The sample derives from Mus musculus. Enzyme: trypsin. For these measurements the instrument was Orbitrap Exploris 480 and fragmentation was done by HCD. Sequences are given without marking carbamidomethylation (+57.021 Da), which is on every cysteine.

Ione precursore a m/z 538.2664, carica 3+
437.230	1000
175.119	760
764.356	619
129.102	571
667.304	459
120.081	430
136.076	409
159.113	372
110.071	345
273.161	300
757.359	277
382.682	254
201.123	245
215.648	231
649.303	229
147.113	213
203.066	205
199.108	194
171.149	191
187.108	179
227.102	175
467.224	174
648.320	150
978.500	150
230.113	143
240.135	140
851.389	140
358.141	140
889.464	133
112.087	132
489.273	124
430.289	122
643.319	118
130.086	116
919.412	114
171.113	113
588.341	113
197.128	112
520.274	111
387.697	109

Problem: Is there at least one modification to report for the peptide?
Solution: The answer is no.

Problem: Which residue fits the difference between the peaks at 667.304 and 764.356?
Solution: The interval measures 97.052 and matches proline (P), residue mass 97.053.

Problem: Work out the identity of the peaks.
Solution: y1+ 175.119; y3+ 467.224; y5+ 667.304; y6+ 764.356; y6++ 382.682; y7+ 851.389; y12++ 757.359; b4+ 520.274; a2+ 201.123; immonium R-NH3 112.087; immonium Y 136.076

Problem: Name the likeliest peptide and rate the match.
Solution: VEKYEISPEAYER
Est. probability: 99%
Next best: nothing close

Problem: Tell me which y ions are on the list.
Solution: y1, y3, y5, y6, y7 and y12.

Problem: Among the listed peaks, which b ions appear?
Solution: b4.

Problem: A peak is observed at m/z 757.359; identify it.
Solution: Ion: y12++. m/z: 757.359. Corresponds to the last 12 residues (EKYEISPEAYER), charge 2+.